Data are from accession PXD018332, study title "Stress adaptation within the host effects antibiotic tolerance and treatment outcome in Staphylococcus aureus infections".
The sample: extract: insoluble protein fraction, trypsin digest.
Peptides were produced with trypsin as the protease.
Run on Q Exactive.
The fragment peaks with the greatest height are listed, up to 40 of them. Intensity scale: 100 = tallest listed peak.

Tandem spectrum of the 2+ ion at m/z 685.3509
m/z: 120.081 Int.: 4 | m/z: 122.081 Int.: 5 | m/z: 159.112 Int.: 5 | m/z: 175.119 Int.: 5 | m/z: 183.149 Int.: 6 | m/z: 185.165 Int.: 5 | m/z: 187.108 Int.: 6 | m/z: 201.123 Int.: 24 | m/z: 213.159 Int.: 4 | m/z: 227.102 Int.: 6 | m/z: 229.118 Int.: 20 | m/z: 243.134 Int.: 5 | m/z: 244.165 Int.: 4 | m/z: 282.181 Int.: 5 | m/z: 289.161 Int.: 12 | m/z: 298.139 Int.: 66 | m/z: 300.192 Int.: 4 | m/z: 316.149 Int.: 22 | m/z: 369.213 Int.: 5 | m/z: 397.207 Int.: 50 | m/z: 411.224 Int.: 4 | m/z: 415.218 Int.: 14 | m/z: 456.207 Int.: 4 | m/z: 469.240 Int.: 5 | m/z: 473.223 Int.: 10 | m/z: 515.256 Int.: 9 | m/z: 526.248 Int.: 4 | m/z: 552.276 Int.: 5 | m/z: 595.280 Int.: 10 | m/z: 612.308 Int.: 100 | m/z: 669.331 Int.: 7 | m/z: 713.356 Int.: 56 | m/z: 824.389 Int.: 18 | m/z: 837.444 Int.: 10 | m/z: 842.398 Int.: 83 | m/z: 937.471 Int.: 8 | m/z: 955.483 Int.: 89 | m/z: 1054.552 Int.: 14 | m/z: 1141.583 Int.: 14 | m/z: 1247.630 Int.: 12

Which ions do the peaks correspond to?
175.119 y1
289.161 y2
515.256 y4
612.308 y5
713.356 y6
842.398 y7
955.483 y8
1054.552 y9
1141.583 y10
229.118 b2
316.149 b3
415.218 b4
595.280 y5-NH3
824.389 y7-H2O
937.471 y8-H2O
469.240 y8-H2O++
298.139 b3-H2O
397.207 b4-H2O
201.123 a2
159.112 internal SV-CO
185.165 internal VI-CO
187.108 internal SV
213.159 internal VI
227.102 internal PE
243.134 internal IE
282.181 internal LSV-H2O
300.192 internal LSV

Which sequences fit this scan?
DLSVIETPPENR (near certain)

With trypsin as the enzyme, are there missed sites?
Count: 0.

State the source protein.
Transcription-repair-coupling factor (mfd, Q99WA0), residues 790 to 801.